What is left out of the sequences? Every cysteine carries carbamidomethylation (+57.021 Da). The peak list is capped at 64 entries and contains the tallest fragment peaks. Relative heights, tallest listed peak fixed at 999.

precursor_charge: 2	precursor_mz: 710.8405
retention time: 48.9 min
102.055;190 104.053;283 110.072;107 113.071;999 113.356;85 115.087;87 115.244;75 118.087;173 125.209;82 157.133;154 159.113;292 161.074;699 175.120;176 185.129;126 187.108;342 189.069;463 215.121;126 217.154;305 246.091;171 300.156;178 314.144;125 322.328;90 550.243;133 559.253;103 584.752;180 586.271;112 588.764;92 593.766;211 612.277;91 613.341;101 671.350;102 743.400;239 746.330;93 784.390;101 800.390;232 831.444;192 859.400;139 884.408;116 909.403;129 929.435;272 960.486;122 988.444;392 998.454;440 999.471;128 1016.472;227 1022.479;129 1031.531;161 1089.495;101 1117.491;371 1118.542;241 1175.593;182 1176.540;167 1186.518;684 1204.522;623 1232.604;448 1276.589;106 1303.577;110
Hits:
1. GMGGSAERLEESVV, 99%
Modified residues: none | Share of listed intensity explained: 55% | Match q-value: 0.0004 | Protein: Leucine-rich repeat and fibronectin type-III domain-containing protein 4 (Lrfn4, D4ABX8) | Protein's organism: Rattus norvegicus | Measured neutral mass: 1419.666 Da
Marked peaks:
mz,ion
118.09,y1
217.15,y2
831.44,y7
960.49,y8
1031.53,y9
1175.59,y11
1232.60,y12
189.07,b2
246.09,b3
746.33,b8
859.40,b9
988.44,b10
1117.49,b11
559.25,b11++
1204.52,b12
1303.58,b13
550.24,b11-H2O++
1186.52,b12-H2O
593.77,b12-H2O++
161.07,a2
1089.50,a11
159.11,internal SV-CO
187.11,internal SV
102.06,immonium E
104.05,immonium M

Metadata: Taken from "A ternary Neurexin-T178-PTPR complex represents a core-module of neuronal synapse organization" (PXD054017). Species listed for the study: Mus musculus and Rattus norvegicus. Proteolytic enzyme: trypsin.